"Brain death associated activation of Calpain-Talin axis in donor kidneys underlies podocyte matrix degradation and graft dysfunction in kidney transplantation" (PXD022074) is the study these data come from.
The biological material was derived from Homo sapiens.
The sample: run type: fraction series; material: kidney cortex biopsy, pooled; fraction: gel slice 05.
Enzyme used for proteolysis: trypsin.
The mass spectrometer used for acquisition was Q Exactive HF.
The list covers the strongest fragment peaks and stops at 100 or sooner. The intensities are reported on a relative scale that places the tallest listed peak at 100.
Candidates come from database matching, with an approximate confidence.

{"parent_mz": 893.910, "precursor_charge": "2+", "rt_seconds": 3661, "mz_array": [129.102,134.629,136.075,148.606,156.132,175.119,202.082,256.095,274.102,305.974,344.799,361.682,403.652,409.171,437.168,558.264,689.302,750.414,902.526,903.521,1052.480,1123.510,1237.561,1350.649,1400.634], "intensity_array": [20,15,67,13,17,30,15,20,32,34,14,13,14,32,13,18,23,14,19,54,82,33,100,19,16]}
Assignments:
175.119 → y1 +R
558.264 → y4 +GYY
689.302 → y5 +M
1052.480 → y8 +SYI
1123.510 → y9 +A
1237.561 → y10 +N
1350.649 → y11 +I
274.102 → b3 +GTD
437.168 → b4 +Y
256.095 → b3-H2O
409.171 → a4
136.075 → Imm-Y
Call: GTDYINASYIMGYYR
Match confidence: secure, 99%
Modified residues: none
Elemental formula: C81H115N19O25S
Calculated monoisotopic mass: 1785.8032 Da
Intensity explained: 65%
Protein: Receptor-type tyrosine-protein phosphatase gamma (PTPRG, P23470)
Protein positions: 1202-1216
Taxon: Homo sapiens
Order taken from the database: G1-D3, S8-I10, G12-Y14